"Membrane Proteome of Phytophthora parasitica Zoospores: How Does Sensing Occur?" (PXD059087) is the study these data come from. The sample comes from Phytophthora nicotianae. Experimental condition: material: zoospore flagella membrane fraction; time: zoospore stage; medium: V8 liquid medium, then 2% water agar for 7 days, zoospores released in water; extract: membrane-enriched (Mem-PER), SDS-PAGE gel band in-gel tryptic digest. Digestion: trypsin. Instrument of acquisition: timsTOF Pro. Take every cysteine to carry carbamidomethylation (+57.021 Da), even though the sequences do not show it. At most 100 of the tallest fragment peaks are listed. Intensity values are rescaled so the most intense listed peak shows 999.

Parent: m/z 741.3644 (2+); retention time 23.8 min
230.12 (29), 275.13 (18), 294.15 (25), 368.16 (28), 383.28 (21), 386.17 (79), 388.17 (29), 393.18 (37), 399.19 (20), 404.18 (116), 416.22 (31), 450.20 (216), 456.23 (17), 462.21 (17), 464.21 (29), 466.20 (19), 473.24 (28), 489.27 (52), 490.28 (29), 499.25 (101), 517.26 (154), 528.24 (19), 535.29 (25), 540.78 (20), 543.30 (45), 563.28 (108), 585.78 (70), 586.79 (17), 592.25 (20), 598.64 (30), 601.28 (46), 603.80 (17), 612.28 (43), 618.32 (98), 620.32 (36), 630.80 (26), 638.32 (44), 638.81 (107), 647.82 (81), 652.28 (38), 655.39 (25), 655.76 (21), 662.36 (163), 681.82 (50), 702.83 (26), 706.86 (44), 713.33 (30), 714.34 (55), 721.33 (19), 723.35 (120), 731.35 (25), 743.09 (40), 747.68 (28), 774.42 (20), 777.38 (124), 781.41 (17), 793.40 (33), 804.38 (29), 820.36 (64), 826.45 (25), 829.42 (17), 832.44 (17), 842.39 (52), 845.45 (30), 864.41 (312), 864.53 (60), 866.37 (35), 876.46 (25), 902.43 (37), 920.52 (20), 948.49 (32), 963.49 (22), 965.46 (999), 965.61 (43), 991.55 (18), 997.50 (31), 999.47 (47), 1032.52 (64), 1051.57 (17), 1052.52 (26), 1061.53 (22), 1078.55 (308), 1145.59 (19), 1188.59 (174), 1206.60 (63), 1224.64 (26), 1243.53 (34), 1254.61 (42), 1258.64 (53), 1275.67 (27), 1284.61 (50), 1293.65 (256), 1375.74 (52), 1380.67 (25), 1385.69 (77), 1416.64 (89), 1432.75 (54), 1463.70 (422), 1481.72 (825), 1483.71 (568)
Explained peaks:
386.17	b4-H2O
393.18	y3
404.18	b4
450.20	y4
489.27	a5
499.25	b5-H2O
517.26	b5
563.28	y5
601.28	b6-NH3
603.80	y11++
618.32	b6
638.32	y12-H2O++
638.81	y12-NH3++
662.36	y6
681.82	y13-H2O++
777.38	y7
820.36	b8
864.41	y8
965.46	y9
1032.52	b10
1061.53	y10-NH3
1078.55	y10
1188.59	y11-H2O
1206.60	y11
1293.65	y12
1380.67	y13
1481.72	p
Assignment: TSSQITSDVIGN(deam)MK [95%]
PTMs: deamidation on N12; Elemental formula: C60H104N16O25S; Precursor mass error: +4.3 ppm; Share of listed intensity explained: 58%; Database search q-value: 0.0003; Precursor neutral mass: 1480.714 Da